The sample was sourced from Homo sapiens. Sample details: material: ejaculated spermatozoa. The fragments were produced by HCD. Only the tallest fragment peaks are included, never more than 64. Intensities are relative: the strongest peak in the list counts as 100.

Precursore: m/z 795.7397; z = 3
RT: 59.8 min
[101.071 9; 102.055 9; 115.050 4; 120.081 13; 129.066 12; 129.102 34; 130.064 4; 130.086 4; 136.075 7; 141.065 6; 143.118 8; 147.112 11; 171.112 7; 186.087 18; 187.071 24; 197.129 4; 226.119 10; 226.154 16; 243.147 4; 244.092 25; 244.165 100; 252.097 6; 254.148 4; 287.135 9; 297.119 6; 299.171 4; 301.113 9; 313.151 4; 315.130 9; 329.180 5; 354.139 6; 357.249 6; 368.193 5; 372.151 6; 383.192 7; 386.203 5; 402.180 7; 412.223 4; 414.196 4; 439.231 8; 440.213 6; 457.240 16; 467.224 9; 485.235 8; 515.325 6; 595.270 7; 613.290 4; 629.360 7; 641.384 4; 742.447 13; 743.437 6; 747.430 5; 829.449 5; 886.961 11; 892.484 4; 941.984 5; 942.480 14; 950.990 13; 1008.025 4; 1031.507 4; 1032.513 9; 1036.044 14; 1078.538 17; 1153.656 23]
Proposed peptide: AGGEGLQN(+0.98)DFNKPTNVLNASIPK
Estimated probability: 75%
Other contenders: AGGEGLQNDFN(+0.98)KPTNVLNASIPK 20%
The fragments leave the site open.
Taxon: Homo sapiens
Observed mass: 2384.197 Da
What each peak is (top candidate): a2 (101.071) | Imm-E (102.055) | GG internal (115.050) | Imm-F (120.081) | b2 (129.066) | y1-H2O (129.102) | y1-NH3 (130.086) | GL-CO internal (143.118) | y1 (147.112) | GL internal (171.112) | b3 (186.087) | GE internal (187.071) | y2-H2O (226.154) | NK internal (243.147) | QN(+0.98) internal (244.092) | y2 (244.165) | a4 (287.135) | b4-H2O (297.119) | GLQ internal (299.171) | GGEG internal (301.113) | PTN internal (313.151) | b4 (315.130) | b5-H2O (354.139) | y3 (357.249) | b5 (372.151) | LNAS internal (386.203) | GLQN(+0.98) internal (414.196) | a6 (457.240) | b6-H2O (467.224) | b6 (485.235) | b7 (613.290) | y6 (629.360) | y12(2+) (641.384) | y7 (742.447) | y15(2+) (829.449) | y16(2+) (886.961) | y17-H2O(2+) (941.984) | y17-NH3(2+) (942.480) | y17(2+) (950.990) | y19(2+) (1036.044) | y11 (1153.656)